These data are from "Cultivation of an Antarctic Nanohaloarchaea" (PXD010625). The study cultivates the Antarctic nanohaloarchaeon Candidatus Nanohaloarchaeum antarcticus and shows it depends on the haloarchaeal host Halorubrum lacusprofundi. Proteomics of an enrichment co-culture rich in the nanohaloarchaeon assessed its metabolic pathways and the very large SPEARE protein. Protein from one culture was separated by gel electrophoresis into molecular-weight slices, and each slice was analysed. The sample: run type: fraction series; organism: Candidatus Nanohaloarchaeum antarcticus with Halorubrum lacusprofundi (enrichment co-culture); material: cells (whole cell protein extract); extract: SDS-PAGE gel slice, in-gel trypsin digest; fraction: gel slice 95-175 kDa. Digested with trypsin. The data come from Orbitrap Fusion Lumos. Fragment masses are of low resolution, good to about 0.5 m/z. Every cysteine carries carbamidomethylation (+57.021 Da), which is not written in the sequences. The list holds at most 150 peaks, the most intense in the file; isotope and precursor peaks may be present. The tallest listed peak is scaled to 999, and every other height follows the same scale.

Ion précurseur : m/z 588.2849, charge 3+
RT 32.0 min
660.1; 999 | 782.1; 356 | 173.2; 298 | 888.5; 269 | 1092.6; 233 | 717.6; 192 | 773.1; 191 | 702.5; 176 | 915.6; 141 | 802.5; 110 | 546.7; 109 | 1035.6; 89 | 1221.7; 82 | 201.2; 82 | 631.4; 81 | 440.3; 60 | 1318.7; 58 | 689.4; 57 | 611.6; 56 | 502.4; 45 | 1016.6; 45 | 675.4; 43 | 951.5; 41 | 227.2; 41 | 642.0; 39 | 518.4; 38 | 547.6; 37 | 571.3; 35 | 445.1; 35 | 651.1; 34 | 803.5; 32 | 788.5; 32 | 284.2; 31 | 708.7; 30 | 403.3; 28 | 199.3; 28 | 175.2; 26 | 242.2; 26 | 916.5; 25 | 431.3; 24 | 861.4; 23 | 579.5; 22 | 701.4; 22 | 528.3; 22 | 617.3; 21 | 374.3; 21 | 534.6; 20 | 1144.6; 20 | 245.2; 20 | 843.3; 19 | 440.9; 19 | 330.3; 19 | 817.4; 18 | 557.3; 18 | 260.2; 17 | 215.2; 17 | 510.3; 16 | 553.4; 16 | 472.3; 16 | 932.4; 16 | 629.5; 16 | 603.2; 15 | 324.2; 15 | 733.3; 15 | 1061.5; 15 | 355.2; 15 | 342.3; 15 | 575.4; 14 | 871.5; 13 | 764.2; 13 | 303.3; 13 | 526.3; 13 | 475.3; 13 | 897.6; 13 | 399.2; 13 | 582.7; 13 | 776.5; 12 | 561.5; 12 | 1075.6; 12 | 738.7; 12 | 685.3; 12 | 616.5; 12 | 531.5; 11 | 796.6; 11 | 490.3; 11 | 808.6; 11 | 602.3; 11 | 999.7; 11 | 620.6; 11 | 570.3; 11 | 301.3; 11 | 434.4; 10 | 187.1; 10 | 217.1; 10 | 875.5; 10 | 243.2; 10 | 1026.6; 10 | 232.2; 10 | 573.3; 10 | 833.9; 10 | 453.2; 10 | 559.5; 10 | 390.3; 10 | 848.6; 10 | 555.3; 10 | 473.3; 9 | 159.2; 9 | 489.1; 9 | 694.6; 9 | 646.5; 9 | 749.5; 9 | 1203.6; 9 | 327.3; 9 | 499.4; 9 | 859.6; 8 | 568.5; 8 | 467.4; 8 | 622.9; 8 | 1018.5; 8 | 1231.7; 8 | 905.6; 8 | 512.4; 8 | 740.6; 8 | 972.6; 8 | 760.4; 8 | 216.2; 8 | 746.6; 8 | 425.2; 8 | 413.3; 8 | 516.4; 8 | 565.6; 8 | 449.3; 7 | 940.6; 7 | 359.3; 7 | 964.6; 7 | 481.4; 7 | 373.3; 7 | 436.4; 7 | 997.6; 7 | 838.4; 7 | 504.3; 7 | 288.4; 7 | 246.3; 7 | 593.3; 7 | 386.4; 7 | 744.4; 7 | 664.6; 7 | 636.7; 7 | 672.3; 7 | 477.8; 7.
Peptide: SIEDPEGFWAEQAKR [99%]
Elemental formula: C78H115N21O26; Monoisotopic mass: 1761.8322 Da; Explained intensity: 61%; Backbone bonds with an ion: 12 of 14; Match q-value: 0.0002; Neutral mass: 1761.833 Da
What each peak is: a2 (173.2), y1 (175.2), b2 (201.2), y3 (374.3), y4 (502.4), y8++ (518.4), y9++ (546.7), y10++ (611.6), y5 (631.4), y11++ (660.1), y6 (702.5), y12++ (717.6), y13-H2O++ (773.1), y13++ (782.1), y7 (888.5), y8 (1035.6), y9 (1092.6), y10 (1221.7), y11 (1318.7)